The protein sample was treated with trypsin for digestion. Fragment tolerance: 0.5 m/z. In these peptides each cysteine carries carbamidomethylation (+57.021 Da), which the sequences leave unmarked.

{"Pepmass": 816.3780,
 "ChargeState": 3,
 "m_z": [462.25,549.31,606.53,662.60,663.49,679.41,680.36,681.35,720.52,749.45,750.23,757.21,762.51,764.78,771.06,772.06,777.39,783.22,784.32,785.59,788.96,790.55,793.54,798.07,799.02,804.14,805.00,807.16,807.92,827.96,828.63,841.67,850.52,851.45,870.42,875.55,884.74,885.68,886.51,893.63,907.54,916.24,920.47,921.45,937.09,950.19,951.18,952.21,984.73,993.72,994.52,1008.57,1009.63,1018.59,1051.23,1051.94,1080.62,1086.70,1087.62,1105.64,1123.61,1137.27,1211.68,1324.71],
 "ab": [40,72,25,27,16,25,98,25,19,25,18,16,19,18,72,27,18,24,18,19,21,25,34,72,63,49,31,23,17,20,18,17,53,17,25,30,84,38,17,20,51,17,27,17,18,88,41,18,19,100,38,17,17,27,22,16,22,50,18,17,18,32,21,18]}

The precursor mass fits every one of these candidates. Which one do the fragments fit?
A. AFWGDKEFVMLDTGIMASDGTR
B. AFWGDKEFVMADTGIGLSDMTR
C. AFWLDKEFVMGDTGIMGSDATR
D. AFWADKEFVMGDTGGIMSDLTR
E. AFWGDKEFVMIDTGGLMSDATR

E

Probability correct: 99%
Explained peaks: y4 or b4 = 462.25; y5 = 549.31; b10++ = 606.53; y6 = 680.36; y6 iso1 = 681.35; b12++ = 720.52; b13++ = 771.06; b14-H2O++ = 790.55; y7 = 793.54; b15++ = 827.96; y8 = 850.52; y8 iso1 = 851.45; b16-H2O++ = 875.55; b16++ = 884.74; y9 = 907.54; b17++ = 950.19; b18-H2O++ or y18-H2O++ = 984.73; y18++ or b18++ = 993.72; y10 = 1008.57; b19++ = 1051.23; b9 = 1080.62; b20++ = 1086.70; y11 = 1123.61; b21++ = 1137.27; b10 = 1211.68; b11 = 1324.71